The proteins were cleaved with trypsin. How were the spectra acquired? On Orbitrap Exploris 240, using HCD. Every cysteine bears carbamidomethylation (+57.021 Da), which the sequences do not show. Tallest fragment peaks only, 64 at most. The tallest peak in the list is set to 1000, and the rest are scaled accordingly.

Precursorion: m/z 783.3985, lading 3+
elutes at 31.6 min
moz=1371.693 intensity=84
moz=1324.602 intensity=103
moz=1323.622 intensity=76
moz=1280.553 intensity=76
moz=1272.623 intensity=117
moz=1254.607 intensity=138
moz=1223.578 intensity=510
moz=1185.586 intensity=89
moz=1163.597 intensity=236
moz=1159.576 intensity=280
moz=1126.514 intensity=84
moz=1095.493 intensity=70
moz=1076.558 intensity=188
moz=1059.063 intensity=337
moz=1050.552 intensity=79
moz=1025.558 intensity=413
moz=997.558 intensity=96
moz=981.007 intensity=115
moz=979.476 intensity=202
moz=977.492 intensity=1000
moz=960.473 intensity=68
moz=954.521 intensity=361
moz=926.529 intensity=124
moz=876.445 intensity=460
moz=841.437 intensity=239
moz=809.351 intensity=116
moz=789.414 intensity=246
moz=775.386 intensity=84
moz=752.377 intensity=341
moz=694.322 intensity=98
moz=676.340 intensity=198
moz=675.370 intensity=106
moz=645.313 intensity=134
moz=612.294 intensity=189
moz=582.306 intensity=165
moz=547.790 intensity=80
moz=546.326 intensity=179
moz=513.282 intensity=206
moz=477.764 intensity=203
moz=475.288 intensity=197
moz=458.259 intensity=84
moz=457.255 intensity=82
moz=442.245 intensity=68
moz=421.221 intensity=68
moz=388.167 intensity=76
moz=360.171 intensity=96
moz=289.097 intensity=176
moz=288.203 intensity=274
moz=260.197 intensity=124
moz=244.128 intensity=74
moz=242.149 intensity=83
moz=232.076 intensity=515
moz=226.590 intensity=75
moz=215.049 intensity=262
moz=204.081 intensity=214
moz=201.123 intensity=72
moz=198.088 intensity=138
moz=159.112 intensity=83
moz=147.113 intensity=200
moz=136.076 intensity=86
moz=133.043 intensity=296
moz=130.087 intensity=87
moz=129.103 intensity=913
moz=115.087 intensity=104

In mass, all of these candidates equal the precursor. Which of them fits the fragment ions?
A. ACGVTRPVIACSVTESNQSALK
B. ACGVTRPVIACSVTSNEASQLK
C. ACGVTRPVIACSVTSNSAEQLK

B
How many b and y ions match? 24 for A, 27 for B and 25 for C.

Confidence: firm, 99%
Peak assignments:
| m/z | ion |
|---|---|
| 147.113 | y1+ |
| 260.197 | y2+ |
| 475.288 | y4+ |
| 546.326 | y5+ |
| 675.370 | y6+ |
| 789.414 | y7+ |
| 876.445 | y8+ |
| 977.492 | y9+ |
| 1076.558 | y10+ |
| 1163.597 | y11+ |
| 582.306 | y11++ |
| 1323.622 | y12+ |
| 981.007 | y18++ |
| 1059.063 | y20++ |
| 232.076 | b2+ |
| 289.097 | b3+ |
| 388.167 | b4+ |
| 645.313 | b6+ |
| 841.437 | b8+ |
| 421.221 | b8++ |
| 954.521 | b9+ |
| 477.764 | b9++ |
| 1025.558 | b10+ |
| 513.282 | b10++ |
| 1185.586 | b11+ |
| 1272.623 | b12+ |
| 1371.693 | b13+ |
| 129.103 | y1-H2O+ |
| 130.087 | y1-NH3+ |
| 458.259 | y4-NH3+ |
| 960.473 | y9-NH3+ |
| 1050.552 | y20-NH3++ |
| 1254.607 | b12-H2O+ |
| 204.081 | a2+ |
| 360.171 | a4+ |
| 926.529 | a9+ |
| 997.558 | a10+ |
| 201.123 | int VT |
| 242.149 | int QL |
| 133.043 | imm. C(cam) |